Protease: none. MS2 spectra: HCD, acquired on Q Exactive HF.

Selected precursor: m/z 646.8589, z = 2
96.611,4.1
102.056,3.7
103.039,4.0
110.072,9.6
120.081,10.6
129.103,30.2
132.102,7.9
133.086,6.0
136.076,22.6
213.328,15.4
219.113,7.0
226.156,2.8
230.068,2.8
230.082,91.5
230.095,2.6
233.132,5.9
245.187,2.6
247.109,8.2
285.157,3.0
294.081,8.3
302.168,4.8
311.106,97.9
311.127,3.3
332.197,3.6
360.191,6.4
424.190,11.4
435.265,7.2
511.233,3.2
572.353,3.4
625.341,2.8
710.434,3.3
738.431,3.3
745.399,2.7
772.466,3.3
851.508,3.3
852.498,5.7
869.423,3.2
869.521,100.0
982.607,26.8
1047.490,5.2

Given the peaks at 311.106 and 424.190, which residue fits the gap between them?
The interval measures 113.084 and matches leucine or isoleucine (L/I), residue mass 113.084.

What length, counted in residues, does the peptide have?
It contains 11 residues.

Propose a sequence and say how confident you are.
YM[+15.9949]IPSIRNGIL
Reliability: 99%

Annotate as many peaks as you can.
mz,ion
869.521,y8
311.106,b2
982.607,y9
136.076,immonium Y
424.190,b3
247.109,b2-CH4SO
132.102,y1
435.265,y8++
360.191,b3-CH4SO
852.498,y8-NH3
572.353,y5
851.508,y8-H2O
772.466,y7
285.157,int. NGI
625.341,int. PSIRNG
245.187,y2